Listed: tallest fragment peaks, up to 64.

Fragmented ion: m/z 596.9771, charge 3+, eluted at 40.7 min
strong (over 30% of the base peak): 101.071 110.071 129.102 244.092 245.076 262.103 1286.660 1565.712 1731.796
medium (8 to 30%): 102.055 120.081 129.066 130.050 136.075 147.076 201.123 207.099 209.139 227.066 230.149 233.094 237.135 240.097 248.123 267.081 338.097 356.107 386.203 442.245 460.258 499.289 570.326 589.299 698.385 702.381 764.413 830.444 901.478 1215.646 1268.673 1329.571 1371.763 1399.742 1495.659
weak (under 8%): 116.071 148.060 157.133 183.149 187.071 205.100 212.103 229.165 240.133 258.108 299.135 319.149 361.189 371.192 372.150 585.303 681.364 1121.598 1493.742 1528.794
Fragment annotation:
262.103,y2 +QD
233.094,b2 +MT
361.189,b3 +K
460.258,b4 +V
589.299,b5 +E
702.381,b6 +L
830.444,b7 +Q
901.478,b8 +A
1215.646,b11 +KAD
1286.660,b12 +A
1399.742,b13 +L
764.413,b14^2 +Q
244.092,y2-H2O
245.076,y2-NH3
372.150,y3-H2O
442.245,b4-H2O
1268.673,b12-H2O
205.100,a2
1371.763,a13
258.108,internal ADA
371.192,internal ELQ
386.203,internal AKAD
101.071,immonium Q
102.055,immonium E
Leading candidate: MTKVELQAKADALQQD (very high)
Modified residues: none | Formula: C75H129N21O27S | Calculated monoisotopic mass: 1787.9087 Da | Matched intensity: 41% | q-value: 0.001 | Protein match: Keratin, type II cytoskeletal 1 (Krt1, P04104) | Location: 304-319 | Species: Mus musculus | Stretches of unproven order: M1-T2, K9-D11, Q15-D16

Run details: Sample origin: Mus musculus. The peptides were measured without protease digestion. Run on Q Exactive.